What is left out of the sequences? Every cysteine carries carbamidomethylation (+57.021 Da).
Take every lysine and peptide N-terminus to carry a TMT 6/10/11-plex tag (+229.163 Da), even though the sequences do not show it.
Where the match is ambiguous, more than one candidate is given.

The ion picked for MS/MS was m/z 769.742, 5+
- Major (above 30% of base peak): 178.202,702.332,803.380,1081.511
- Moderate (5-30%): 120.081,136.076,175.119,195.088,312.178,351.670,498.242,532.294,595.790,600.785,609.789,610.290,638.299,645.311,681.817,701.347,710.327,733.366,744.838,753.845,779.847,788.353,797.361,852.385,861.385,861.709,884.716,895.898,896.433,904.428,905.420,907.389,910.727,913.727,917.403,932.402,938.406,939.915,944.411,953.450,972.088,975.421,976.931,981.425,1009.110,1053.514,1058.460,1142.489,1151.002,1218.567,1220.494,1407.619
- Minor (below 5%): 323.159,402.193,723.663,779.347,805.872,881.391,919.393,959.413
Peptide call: SSQSNYGQHGSGSSQSSGYGQHGSSSGQTTGFGQ[Deamidated]HR (prob. 0.98)
Chemical formula: C152[13C]4H231N52[15N]O62; Theoretical neutral mass: 3843.6657 Da; Explained intensity: 69%; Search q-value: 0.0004; Observed mass: 3843.674 Da; Order not fixed by the main ion series: S1-Q3, S4-N5, G20-Q21, G23-S26, G33-Q34
Matched peaks:
120.081	Imm-F
136.076	Imm-Y
175.119	y1
195.088	int. HG
312.178	y2
323.159	y5²⁺
351.670	y6²⁺
402.193	y7²⁺
498.242	y4
532.294	b3
600.785	b9-H2O²⁺
609.789	b9²⁺
610.290	b9²⁺ 13C
638.299	b10²⁺
645.311	y5
681.817	b11²⁺
702.332	y6
710.327	b12²⁺
733.366	b5
744.838	b13-H2O²⁺
753.845	b13²⁺
788.353	b14-H2O²⁺
797.361	b14²⁺
803.380	y7
852.385	b15-H2O²⁺
861.385	b15²⁺
895.898	b16-H2O²⁺
896.433	b6
904.428	y8
919.393	b26³⁺
938.406	b27³⁺
939.915	b17-NH3²⁺
953.450	b7
975.421	y19²⁺
976.931	b18²⁺
1053.514	a8
1058.460	b19²⁺
1081.511	b8
1142.489	b21-NH3²⁺
1151.002	b21²⁺
1218.567	b9
1407.619	y14

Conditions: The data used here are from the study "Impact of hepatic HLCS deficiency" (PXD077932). The material is from Mus musculus. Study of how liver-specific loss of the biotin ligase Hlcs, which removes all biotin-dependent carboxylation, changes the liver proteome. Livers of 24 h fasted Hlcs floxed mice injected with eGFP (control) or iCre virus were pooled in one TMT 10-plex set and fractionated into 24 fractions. Sample conditions: run type: fraction series; material: liver; genotype: Hlcs floxed; time: 24 h fasted; tmt mix: eGFP-injected control and iCre-injected Hlcs liver knockout; fraction: 8. Digestion of the proteins employed trypsin. Instrument: Orbitrap Fusion Lumos; fragmentation: HCD.